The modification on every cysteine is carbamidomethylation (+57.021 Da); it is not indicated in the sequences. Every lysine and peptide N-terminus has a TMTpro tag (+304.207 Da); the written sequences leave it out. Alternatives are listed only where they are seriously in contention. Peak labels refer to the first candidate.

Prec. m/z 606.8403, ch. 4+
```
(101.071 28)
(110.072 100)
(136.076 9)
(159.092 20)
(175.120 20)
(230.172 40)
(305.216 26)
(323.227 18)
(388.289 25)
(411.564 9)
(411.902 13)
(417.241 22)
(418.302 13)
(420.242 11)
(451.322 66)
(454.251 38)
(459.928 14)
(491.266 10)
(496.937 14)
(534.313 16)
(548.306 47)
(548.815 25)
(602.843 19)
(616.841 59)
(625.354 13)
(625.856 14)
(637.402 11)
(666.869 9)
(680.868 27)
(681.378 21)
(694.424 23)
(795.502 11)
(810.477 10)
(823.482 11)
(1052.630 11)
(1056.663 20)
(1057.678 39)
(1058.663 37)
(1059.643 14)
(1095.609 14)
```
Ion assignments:
y1+: 451.322
y2+: 637.402
y3+: 694.424
b6+: 1095.609
b6++: 548.306
b7++: 616.841
b7+++: 411.564
b8++: 680.868
b8+++: 454.251
b9+++: 496.937
Q immonium: 101.071
H immonium: 110.072
Y immonium: 136.076
W immonium: 159.092
intact tag: 305.216
b7+++ M+1: 411.902
Ranking:
#1 RLQYTEHQQLEGWK	very high
Molecular formula: C97[13C]14H172N26[15N]4O30
Precursor error: +4.7 ppm
Intensity explained: 53%
Cleavages seen: 7 of 13
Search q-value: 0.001
Residues the ladder does not order: R1-E6, L10-E11

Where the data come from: Organism(s): Mus musculus. Sample details: material: medial prefrontal cortex. Digestion of the proteins employed trypsin. Instrument used: Orbitrap Fusion Lumos.